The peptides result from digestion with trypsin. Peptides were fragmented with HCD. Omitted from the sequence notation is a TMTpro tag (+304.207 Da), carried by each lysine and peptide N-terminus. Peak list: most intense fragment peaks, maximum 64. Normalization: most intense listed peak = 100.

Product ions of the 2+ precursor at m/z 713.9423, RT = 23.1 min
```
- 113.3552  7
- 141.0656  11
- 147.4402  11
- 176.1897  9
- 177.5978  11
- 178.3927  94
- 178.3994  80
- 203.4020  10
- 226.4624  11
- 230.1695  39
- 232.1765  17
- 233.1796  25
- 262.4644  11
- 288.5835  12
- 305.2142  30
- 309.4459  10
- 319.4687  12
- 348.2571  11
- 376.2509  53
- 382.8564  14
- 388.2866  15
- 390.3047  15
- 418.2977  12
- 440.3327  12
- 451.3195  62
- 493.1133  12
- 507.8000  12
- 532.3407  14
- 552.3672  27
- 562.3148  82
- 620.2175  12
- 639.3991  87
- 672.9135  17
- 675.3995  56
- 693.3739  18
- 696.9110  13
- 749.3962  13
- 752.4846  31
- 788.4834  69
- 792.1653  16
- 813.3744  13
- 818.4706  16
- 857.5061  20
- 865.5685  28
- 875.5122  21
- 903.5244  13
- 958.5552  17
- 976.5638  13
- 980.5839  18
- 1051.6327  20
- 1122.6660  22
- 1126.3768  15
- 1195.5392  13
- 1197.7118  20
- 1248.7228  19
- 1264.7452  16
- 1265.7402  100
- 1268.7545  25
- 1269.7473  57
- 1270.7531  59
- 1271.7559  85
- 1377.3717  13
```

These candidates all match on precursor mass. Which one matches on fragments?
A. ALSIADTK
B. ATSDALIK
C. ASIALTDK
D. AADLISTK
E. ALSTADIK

Answer: D

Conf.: 0.99
Ion assignments: 451.32: y1 | 552.37: y2 | 639.40: y3 | 752.48: y4 | 865.57: y5 | 1051.63: y7 | 376.25: b1 | 562.31: b3 | 675.40: b4 | 788.48: b5 | 875.51: b6 | 976.56: b7 | 857.51: b6-H2O | 958.56: b7-H2O | 348.26: a1 | 305.21: intact tag